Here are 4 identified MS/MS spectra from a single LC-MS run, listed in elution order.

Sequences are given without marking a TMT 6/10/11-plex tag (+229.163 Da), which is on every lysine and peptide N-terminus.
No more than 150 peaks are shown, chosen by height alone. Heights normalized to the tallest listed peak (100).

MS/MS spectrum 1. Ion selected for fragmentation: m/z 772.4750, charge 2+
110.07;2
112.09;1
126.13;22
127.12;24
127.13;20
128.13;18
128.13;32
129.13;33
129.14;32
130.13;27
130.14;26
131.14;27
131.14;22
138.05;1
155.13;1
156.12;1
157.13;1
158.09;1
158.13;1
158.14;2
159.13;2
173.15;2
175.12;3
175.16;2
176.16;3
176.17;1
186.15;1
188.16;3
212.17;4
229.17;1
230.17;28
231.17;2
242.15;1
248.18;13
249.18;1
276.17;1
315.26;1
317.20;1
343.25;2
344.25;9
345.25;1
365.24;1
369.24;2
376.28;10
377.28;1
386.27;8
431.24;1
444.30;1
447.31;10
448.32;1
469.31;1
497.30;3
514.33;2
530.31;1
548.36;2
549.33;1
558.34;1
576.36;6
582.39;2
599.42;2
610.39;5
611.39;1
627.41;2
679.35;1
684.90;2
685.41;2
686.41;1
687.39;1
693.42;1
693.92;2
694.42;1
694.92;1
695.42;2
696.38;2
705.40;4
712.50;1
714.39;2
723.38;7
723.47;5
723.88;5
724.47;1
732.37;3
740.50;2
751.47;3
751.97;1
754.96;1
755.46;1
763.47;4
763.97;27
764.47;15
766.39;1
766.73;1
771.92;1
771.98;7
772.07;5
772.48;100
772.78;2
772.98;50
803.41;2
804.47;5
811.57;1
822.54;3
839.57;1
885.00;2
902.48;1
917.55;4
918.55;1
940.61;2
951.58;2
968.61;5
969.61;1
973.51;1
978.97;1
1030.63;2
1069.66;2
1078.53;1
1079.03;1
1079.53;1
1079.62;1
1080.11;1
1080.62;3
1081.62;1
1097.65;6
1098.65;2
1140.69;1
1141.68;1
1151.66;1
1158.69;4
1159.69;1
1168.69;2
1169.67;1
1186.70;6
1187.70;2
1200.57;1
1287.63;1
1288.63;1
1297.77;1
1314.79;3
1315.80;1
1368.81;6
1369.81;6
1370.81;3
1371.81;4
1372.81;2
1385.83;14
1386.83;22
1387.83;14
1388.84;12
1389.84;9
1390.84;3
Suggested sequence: RQIIVEEAK
Reliability: 99%
Ion assignments: imm R-NH3 = 112.09; reporter = 126.13; reporter = 127.12; reporter = 127.13; reporter = 128.13; reporter = 128.13; reporter = 129.13; reporter = 129.14; reporter = 130.13; reporter = 130.14; reporter = 131.14; reporter = 131.14; cleaved tag = 230.17; cleaved tag 13C = 231.17; y_1 = 376.28; y_1 13C = 377.28; b_1 = 386.27; y_2 = 447.31; y_2 13C = 448.32; b_2-NH3 = 497.30; b_2 = 514.33; b_7^2 = 549.33; y_3-H2O = 558.34; y_3 = 576.36; a_3 = 599.42; b_3-NH3 = 610.39; b_3-NH3 13C = 611.39; b_3 = 627.41; y_4-H2O = 687.39; y_4 = 705.40; a_4 = 712.50; b_4-NH3 = 723.47; b_4-NH3 13C = 724.47; b_4 = 740.50; precursor-H2O^2 = 763.47; precursor-NH3^2 = 763.97; precursor-NH3^2 13C = 764.47; precursor^2 = 772.48; precursor^2 13C = 772.98; y_5 = 804.47; a_5 = 811.57; b_5-NH3 = 822.54; b_5 = 839.57; y_6 = 917.55; y_6 13C = 918.55; a_6 = 940.61; b_6-NH3 = 951.58; b_6 = 968.61; b_6 13C = 969.61; y_7 = 1030.63; a_7 = 1069.66; b_7-NH3 = 1080.62; b_7-NH3 13C = 1081.62; b_7 = 1097.65; b_7 13C = 1098.65; y_8-H2O = 1140.69; b_8-NH3 = 1151.66; y_8 = 1158.69; y_8 13C = 1159.69; b_8 = 1168.69

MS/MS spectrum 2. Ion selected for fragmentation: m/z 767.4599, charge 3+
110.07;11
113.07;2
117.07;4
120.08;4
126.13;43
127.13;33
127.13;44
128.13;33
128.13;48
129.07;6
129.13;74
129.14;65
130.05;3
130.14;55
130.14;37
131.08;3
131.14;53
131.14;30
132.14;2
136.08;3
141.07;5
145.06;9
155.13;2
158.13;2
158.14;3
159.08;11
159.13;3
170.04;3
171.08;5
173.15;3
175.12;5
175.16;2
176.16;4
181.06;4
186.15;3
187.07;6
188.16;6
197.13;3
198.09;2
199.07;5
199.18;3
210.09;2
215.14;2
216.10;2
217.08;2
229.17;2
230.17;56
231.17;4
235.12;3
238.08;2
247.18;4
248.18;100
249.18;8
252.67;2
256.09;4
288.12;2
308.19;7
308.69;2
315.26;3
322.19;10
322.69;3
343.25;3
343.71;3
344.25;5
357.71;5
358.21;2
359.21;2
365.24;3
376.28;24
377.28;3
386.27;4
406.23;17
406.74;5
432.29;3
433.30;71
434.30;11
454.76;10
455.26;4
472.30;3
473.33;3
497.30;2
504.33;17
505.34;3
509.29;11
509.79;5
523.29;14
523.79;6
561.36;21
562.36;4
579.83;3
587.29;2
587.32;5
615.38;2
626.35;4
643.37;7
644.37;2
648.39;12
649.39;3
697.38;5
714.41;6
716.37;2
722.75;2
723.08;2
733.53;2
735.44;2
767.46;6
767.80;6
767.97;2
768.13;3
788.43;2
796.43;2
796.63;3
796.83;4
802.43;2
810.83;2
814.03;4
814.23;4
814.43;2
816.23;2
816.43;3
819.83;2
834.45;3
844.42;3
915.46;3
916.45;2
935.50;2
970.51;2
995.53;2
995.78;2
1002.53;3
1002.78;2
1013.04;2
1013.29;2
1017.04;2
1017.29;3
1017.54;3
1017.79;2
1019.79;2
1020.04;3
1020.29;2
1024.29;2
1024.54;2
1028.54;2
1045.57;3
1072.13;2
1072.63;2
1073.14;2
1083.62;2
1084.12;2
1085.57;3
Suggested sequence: IEDEQALGIQLQKK
Reliability: 90%
Ion assignments: reporter = 126.13; reporter = 127.13; reporter = 127.13; reporter = 128.13; reporter = 128.13; reporter = 129.13; reporter = 129.14; reporter = 130.14; reporter = 130.14; reporter = 131.14; reporter = 131.14; reporter 13C = 132.14; cleaved tag = 230.17; cleaved tag 13C = 231.17; a_1 = 315.26; b_1 = 343.25; y_1 = 376.28; y_1 13C = 377.28; b_2 = 472.30; b_3 = 587.32; b_4 = 716.37; y_2 = 733.53; precursor^3 = 767.46; precursor^3 13C = 767.80; precursor^3 13C2 = 768.13; a_5 = 816.43; b_5 = 844.42; b_6 = 915.46; b_7 = 1028.54; b_8 = 1085.57

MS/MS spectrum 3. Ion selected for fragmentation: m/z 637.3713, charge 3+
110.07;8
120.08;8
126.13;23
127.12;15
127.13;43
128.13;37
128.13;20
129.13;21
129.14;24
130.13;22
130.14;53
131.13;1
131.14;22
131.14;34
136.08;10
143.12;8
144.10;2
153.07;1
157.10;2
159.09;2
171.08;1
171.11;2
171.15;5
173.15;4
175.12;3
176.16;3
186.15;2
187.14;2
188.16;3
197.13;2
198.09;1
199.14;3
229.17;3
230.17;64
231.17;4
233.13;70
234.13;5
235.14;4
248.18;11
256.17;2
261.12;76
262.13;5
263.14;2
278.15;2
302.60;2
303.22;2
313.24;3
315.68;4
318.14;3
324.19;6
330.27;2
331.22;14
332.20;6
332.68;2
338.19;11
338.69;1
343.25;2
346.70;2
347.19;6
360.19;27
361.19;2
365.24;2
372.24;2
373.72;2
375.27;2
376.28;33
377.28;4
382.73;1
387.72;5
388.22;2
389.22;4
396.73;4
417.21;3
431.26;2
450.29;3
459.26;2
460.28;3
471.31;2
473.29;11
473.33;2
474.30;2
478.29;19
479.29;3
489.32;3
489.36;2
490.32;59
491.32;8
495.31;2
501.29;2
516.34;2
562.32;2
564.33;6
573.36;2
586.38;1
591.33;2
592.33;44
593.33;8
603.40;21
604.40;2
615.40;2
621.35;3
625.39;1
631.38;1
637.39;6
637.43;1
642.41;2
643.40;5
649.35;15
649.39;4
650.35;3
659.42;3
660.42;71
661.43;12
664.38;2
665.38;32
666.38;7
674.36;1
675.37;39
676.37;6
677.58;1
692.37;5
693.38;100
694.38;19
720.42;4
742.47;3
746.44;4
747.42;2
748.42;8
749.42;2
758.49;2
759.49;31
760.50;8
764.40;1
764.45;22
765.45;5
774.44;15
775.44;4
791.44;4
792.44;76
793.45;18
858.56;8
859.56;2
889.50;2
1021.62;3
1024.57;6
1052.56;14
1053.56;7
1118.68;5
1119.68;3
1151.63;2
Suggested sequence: TFNTVPYVVGLNK
Reliability: 99%
Ion assignments: imm F = 120.08; reporter = 126.13; reporter = 127.12; reporter = 127.13; reporter = 128.13; reporter = 128.13; reporter = 129.13; reporter = 129.14; reporter = 130.13; reporter = 130.14; reporter = 131.13; reporter = 131.14; reporter = 131.14; imm Y = 136.08; internal GL-CO = 143.12; internal VG = 157.10; internal GL = 171.11; internal VV-CO = 171.15; internal VP = 197.13; internal VV = 199.14; cleaved tag = 230.17; cleaved tag 13C = 231.17; internal PY-CO = 233.13; internal PY-CO 13C = 234.13; internal YV-CO = 235.14; internal VVG = 256.17; internal PY = 261.12; internal PY 13C = 262.13; internal YV = 263.14; a_1 = 303.22; b_1 = 331.22; internal VPY = 360.19; internal VPY 13C = 361.19; y_1 = 376.28; y_1 13C = 377.28; a_2 = 450.29; internal VPYV = 459.26; b_2-H2O = 460.28; y_2-NH3 = 473.29; y_2-NH3 13C = 474.30; b_2 = 478.29; b_2 13C = 479.29; y_2 = 490.32; y_2 13C = 491.32; a_3 = 564.33; y_3-NH3 = 586.38; b_3 = 592.33; b_3 13C = 593.33; y_3 = 603.40; y_3 13C = 604.40; precursor-H2O^3 = 631.38; y_4-H2O = 642.41; y_4-NH3 = 643.40; y_4 = 660.42; y_4 13C = 661.43; a_4 = 665.38; a_4 13C = 666.38; b_4-H2O = 675.37; b_4-H2O 13C = 676.37; b_4 = 693.38; b_4 13C = 694.38; y_5-NH3 = 742.47; y_5 = 759.49; y_5 13C = 760.50; a_5 = 764.45; a_5 13C = 765.45; b_5-H2O = 774.44; b_5-H2O 13C = 775.44; b_5 = 792.44; b_5 13C = 793.45; y_6 = 858.56; y_6 13C = 859.56; b_6 = 889.50; y_7 = 1021.62; a_7 = 1024.57; b_7 = 1052.56; b_7 13C = 1053.56; y_8 = 1118.68; y_8 13C = 1119.68; b_8 = 1151.63

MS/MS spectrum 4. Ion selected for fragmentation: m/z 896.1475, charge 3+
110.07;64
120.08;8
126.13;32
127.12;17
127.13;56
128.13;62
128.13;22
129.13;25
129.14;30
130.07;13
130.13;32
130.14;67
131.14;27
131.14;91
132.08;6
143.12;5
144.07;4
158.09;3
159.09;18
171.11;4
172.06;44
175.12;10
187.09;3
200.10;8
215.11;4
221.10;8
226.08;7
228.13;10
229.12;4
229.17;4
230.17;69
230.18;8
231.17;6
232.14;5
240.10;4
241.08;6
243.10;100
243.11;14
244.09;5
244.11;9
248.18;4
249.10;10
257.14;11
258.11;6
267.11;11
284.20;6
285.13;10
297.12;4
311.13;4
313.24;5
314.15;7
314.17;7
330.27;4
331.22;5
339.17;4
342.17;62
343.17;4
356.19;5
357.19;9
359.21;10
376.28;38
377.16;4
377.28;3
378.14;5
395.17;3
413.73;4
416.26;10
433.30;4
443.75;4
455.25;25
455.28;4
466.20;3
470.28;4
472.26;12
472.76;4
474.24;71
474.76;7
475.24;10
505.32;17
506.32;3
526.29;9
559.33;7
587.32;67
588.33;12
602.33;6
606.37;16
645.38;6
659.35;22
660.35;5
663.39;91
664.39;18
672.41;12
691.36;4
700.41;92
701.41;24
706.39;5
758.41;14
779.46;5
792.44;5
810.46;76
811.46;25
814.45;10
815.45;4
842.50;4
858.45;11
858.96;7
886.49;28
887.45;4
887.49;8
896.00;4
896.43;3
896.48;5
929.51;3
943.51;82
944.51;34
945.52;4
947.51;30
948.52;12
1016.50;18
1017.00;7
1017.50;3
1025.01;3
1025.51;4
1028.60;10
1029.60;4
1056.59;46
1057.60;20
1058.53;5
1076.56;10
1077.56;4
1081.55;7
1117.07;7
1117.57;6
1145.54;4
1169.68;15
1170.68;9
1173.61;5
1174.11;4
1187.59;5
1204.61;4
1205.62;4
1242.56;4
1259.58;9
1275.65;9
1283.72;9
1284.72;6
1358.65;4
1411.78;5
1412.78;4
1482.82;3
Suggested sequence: EDLIWGLLNQAQEHFGTEK
Reliability: 99%
Ion assignments: imm H = 110.07; imm F = 120.08; reporter = 126.13; reporter = 127.12; reporter = 127.13; reporter = 128.13; reporter = 128.13; reporter = 129.13; reporter = 129.14; reporter = 130.13; reporter = 130.14; reporter = 131.14; reporter = 131.14; internal GL-CO = 143.12; imm W = 159.09; internal GL = 171.11; internal QA = 200.10; internal NQ-CO = 215.11; internal LN = 228.13; internal DL = 229.12; cleaved tag = 230.17; cleaved tag 13C = 231.17; internal QE-H2O = 240.10; internal NQ = 243.11; internal WG = 244.11; internal EH-H2O = 249.10; internal HF-CO = 257.14; internal QE = 258.11; internal EH = 267.11; internal GLL = 284.20; internal HF = 285.13; internal NQA = 314.15; a_1 = 331.22; internal LNQ = 356.19; internal IWG = 357.19; b_1 = 359.21; y_1 = 376.28; internal QEH-H2O = 377.16; y_1 13C = 377.28; internal QEH = 395.17; internal AQEH = 466.20; internal LIWG = 470.28; b_2 = 474.24; b_2 13C = 475.24; y_2 = 505.32; y_2 13C = 506.32; a_3 = 559.33; b_3 = 587.32; b_3 13C = 588.33; y_3 = 606.37; y_4-H2O = 645.38; y_4 = 663.39; y_4 13C = 664.39; a_4 = 672.41; b_4 = 700.41; b_4 13C = 701.41; y_5-H2O = 792.44; y_5 = 810.46; y_5 13C = 811.46; b_5 = 886.49; b_5 13C = 887.49; y_6-H2O = 929.51; b_6 = 943.51; b_6 13C = 944.51; b_6 13C2 = 945.52; y_6 = 947.51; y_6 13C = 948.52; a_7 = 1028.60; a_7 13C = 1029.60; b_7 = 1056.59; b_7 13C = 1057.60; y_7 = 1076.56; y_7 13C = 1077.56; b_8 = 1169.68; b_8 13C = 1170.68; y_8-NH3 = 1187.59; y_8 = 1204.61; y_8 13C = 1205.62; y_9 = 1275.65; b_9 = 1283.72; b_9 13C = 1284.72; b_10 = 1411.78; b_10 13C = 1412.78; b_11 = 1482.82

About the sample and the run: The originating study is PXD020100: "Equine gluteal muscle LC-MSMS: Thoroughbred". The sample is from Equus caballus. The study asks which muscle proteins and pathways underlie susceptibility to recurrent exertional rhabdomyolysis in Thoroughbred racehorses. Gluteus medius biopsies from race-trained mares taken after exercise were compared between healthy controls and RER-susceptible horses (between episodes) by TMT-labelled quantitative proteomics; dantrolene-treated susceptible horses were studied by RNA-seq. The single deposited run is a merged TMT11 multiplex containing all samples. Recorded for this sample: strain: Thoroughbred; material: gluteus medius muscle; mixed groups: 5 RER-susceptible and 5 control horses in one TMT11 multiplex. The enzyme used for digestion was trypsin. Measurements were performed with Q Exactive HF as the instrument.